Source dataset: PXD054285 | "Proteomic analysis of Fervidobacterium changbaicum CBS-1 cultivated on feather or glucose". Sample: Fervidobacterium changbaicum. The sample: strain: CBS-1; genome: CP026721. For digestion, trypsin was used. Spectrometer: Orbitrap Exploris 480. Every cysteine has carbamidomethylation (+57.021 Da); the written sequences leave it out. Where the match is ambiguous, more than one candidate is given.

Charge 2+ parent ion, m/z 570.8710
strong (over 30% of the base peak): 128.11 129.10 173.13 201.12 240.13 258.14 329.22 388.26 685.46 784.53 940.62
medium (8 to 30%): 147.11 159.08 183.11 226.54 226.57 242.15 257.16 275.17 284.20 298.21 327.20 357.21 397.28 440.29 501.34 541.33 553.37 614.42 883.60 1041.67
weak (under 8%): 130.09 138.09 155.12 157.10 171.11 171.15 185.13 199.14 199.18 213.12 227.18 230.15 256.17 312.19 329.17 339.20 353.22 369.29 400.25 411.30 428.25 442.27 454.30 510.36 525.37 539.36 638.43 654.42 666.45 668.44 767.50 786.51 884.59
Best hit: SLGVIGIIALGK 45%; alternatively SGLVIGIIALGK 30%
The peaks leave doubt about the order of one residue pair.
Assignments, assuming the first:
147.11 y(1) +K
388.26 y(4) +ALG
501.34 y(5) +I
614.42 y(6) +I
784.53 y(8) +IG
883.60 y(9) +V
940.62 y(10) +G
201.12 b(2) +SL
258.14 b(3) +G
357.21 b(4) +V
129.10 y(1)-H2O
130.09 y(1)-NH3
654.42 y(7)-NH3
767.50 y(8)-NH3
183.11 b(2)-H2O
240.13 b(3)-H2O
339.20 b(4)-H2O
173.13 a(2)
230.15 a(3)
329.22 a(4)
157.10 int. GV
171.11 int. LG
185.13 int. IA
199.18 int. II-CO
227.18 int. II
242.15 int. ALG
284.20 int. IGI
298.21 int. IIA
327.20 int. GVIG
397.28 int. IGII
411.30 int. IIAL